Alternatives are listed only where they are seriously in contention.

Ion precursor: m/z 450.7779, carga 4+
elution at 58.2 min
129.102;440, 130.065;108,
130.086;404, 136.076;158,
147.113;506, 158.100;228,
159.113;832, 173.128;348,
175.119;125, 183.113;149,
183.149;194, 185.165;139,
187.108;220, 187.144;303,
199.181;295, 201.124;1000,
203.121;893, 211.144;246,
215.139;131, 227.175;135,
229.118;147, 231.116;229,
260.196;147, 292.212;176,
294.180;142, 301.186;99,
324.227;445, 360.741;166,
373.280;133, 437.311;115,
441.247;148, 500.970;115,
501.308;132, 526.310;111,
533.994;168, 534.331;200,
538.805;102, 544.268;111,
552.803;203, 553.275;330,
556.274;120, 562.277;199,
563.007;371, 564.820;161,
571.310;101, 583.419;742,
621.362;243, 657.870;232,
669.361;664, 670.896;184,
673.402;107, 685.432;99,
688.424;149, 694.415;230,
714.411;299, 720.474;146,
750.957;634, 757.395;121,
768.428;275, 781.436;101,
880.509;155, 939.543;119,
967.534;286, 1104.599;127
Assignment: LSVIDRWPIHPLLIK, probability 99%
Elemental formula: C87H142N22O19
Monoisotopic mass: 1799.0822 Da
Share of listed intensity explained: 62%
Bonds covered: 11 of 14
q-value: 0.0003
Protein: Ferrochelatase (PSYICH_LOCUS4228, A0A9P0G699)
Species: Psylliodes chrysocephalus
Residues whose order the peaks leave open: D5-P8
Labelled peaks:
129.102,y1-H2O
130.086,y1-NH3
147.113,y1
159.113,internal SV-CO
173.128,a2
183.113,b2-H2O
183.149,internal PI-CO
187.108,internal SV
187.144,y3(2+)
199.181,internal LL-CO
201.124,b2
211.144,internal PI
227.175,internal LL
229.118,internal ID
260.196,y2
292.212,y5(2+)
324.227,internal PLL
360.741,y6(2+)
373.280,y3
437.311,internal PLLI
500.970,y12(3+)
501.308,y12(3+) M+1
533.994,y13(3+)
534.331,y13(3+) M+1
563.007,y14(3+)
583.419,y5
657.870,b11(2+)
694.415,y11(2+)
714.411,b12(2+)
720.474,y6
750.957,y12(2+)
939.543,a8
967.534,b8

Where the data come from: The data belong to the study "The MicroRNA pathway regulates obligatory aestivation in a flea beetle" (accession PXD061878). Source organism: Psylliodes chrysocephalus. Proteolytic enzyme: trypsin. Instrument and fragmentation method: Q Exactive, HCD.